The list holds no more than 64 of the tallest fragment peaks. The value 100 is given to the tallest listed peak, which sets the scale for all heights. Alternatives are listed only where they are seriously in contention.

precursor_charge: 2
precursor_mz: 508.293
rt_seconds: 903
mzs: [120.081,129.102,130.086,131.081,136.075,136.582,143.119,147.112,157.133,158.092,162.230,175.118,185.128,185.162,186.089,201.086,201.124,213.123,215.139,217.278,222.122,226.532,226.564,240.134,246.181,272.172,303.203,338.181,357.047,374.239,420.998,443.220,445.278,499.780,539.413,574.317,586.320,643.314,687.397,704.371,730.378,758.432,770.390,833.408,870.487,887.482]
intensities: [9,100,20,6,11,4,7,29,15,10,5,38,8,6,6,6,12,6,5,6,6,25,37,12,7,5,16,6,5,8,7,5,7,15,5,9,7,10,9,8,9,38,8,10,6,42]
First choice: KEALEAAGVK
Estimated confidence: 0.99
Mods: none; Intensity explained: 51%
Ion assignments: 147.112 is y1 | 246.181 is y2 | 303.203 is y3 | 374.239 is y4 | 445.278 is y5 | 574.317 is y6 | 687.397 is y7 | 758.432 is y8 | 887.482 is y9 | 770.390 is b8 | 129.102 is y1-H2O | 130.086 is y1-NH3 | 240.134 is b2-H2O | 499.780 is parent-NH3++

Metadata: Recorded for this sample: material: tomb wall material. The proteins underwent trypsin digestion. Run on Orbitrap Exploris 480, fragmented with HCD.